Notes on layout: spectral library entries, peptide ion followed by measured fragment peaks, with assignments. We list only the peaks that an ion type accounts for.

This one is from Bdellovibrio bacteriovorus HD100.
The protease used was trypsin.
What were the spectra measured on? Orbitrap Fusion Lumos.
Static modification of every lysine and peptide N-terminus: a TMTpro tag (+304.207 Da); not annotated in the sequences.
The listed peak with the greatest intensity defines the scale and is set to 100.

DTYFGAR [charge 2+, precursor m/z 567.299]
175.119 / 44 = y(1)
229.130 / 5 = y(2)-NH3
286.151 / 10 = y(3)-NH3
303.177 / 7 = y(3)
305.215 / 7 = tag ion
420.240 / 27 = b(1)
433.218 / 11 = y(4)-NH3
450.245 / 7 = y(4)
503.278 / 5 = b(2)-H2O
521.286 / 14 = b(2)
558.289 / 6 = precursor-H2O++
596.283 / 3 = y(5)-NH3
613.309 / 10 = y(5)
656.354 / 11 = a(3)
684.351 / 36 = b(3)
714.356 / 100 = y(6)
803.424 / 6 = a(4)
831.420 / 13 = b(4)
888.440 / 14 = b(5)
Confidence: 0.99

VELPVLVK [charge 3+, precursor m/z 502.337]
169.133 / 6 = internal-PV-CO
185.164 / 4 = internal-VL-CO
197.128 / 4 = internal-PV
213.159 / 1 = internal-VL
275.697 / 1 = y(2)++
305.214 / 4 = tag ion
310.212 / 2 = internal-LPV
376.286 / 3 = a(1)
404.282 / 9 = b(1)
451.319 / 56 = y(1)
505.330 / 2 = a(2)
533.324 / 43 = b(2)
550.387 / 42 = y(2)
618.413 / 7 = a(3)
628.398 / 1 = b(3)-H2O
646.408 / 100 = b(3)
663.471 / 23 = y(3)
743.460 / 5 = b(4)
762.538 / 4 = y(4)
814.534 / 5 = a(5)
842.529 / 28 = b(5)
859.593 / 1 = y(5)
955.615 / 3 = b(6)
Confidence: 0.99

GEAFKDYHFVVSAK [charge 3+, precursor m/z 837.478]
305.213 / 20 = tag ion
451.318 / 44 = y(1)
491.276 / 14 = b(2)
522.357 / 32 = y(2)
609.389 / 78 = y(3)
628.857 / 57 = b(6)++
708.456 / 60 = y(4)
709.382 / 9 = b(4)
710.391 / 44 = b(7)++
778.920 / 100 = b(8)++
807.525 / 51 = y(5)
852.454 / 78 = b(9)++
901.986 / 52 = b(10)++
951.522 / 30 = b(11)++
954.594 / 45 = y(6)
986.033 / 12 = b(12)-H2O++
1030.556 / 11 = b(13)++
1091.649 / 13 = y(7)
1255.705 / 16 = precursor++
1256.708 / 26 = b(6)
1419.778 / 16 = b(7)
Confidence: 0.99